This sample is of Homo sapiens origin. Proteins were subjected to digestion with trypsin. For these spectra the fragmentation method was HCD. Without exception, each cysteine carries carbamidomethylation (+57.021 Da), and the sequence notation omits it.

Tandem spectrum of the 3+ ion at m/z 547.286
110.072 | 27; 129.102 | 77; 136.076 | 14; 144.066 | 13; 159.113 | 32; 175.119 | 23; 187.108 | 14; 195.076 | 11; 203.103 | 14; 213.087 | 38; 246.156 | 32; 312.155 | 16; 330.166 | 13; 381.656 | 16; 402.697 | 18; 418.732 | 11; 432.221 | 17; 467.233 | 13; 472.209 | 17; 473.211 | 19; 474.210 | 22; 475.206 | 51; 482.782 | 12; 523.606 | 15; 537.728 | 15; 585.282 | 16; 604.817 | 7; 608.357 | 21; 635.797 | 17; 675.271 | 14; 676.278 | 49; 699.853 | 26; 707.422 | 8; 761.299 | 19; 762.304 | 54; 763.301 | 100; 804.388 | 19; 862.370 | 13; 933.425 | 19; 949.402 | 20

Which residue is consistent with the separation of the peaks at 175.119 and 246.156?
The gap amounts to 71.037; the matching residue is alanine (A) at residue mass 71.037.

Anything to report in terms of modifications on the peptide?
No reportable modification.

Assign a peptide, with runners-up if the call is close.
1) AGIKTHVEKEDGEAR - 99%

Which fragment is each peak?
- immonium H, 110.072
- y1, 175.119
- y2, 246.156
- y7²⁺, 402.697
- b8²⁺, 418.732
- y4, 432.221
- b9²⁺, 482.782
- y14³⁺, 523.606
- y10²⁺, 585.282
- b11²⁺, 604.817
- b6, 608.357
- y12²⁺, 699.853
- b7, 707.422
- y7, 804.388
- y8, 933.425